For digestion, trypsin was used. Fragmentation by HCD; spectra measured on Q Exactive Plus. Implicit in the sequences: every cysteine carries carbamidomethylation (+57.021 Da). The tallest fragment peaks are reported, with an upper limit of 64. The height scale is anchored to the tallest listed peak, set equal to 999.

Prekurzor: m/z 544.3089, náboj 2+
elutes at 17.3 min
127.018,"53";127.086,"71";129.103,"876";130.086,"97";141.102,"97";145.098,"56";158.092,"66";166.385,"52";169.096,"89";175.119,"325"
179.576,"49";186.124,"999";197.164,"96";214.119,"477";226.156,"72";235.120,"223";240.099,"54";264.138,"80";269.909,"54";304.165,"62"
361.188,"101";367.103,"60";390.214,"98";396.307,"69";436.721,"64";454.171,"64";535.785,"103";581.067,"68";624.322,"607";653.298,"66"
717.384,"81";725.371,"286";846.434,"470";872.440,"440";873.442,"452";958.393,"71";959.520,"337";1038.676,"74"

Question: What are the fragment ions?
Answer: y1 = 175.119 | y2 = 304.165 | y6 = 717.384 | y7 = 846.434 | y8 = 959.520 | y1-NH3 = 158.092

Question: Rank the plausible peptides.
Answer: KLEQTLAER
Confidence in the match: high, 99%
Further peaks fit a co-eluting peptide: NVFTPHSAGR, charge 2, m/z 543.28; its peaks: b2 = 214.119 | b3 = 361.188 | y4 = 390.214 | y6 = 624.322 | y7 = 725.371 | y8 = 872.440